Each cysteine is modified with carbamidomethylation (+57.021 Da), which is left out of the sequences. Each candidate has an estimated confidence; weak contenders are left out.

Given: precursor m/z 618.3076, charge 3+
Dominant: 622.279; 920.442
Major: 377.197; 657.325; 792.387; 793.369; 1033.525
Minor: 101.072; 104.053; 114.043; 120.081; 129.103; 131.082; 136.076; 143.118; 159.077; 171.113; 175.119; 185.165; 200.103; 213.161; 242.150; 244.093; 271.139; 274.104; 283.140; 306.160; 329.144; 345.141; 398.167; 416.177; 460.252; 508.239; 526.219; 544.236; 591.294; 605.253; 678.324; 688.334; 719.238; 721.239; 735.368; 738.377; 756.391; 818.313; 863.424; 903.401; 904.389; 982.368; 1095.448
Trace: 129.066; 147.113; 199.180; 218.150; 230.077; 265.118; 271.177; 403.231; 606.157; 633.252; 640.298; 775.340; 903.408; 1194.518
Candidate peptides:
#1 [Formyl]-NSVLTYLLQDSMGGQAK, long shot, 20%
#2 NS[Formyl]VLTYLLQDSMGGQAK, long shot, 15%
What each peak is (first sequence): 101.07 Imm-Q, 104.05 Imm-M, 129.10 y1-H2O, 136.08 Imm-Y, 147.11 y1, 218.15 y2, 230.08 b2, 329.14 b3, 403.23 y4, 460.25 y5, 591.29 y6, 678.32 y7, 688.33 b6-H2O, 775.34 y8-H2O, 903.40 y9-H2O, 904.39 y9-NH3

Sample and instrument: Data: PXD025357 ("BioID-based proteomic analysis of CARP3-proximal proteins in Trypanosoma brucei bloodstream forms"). The biological material was derived from Trypanosoma brucei. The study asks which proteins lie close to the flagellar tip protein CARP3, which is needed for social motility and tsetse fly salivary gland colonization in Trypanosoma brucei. The sample: material: cells; time: bloodstream form. Proteins were proteolysed with trypsin. MS/MS acquired on Q Exactive. These are deconvoluted peaks, so an ion of higher charge, the precursor included, can appear at its 1+ m/z.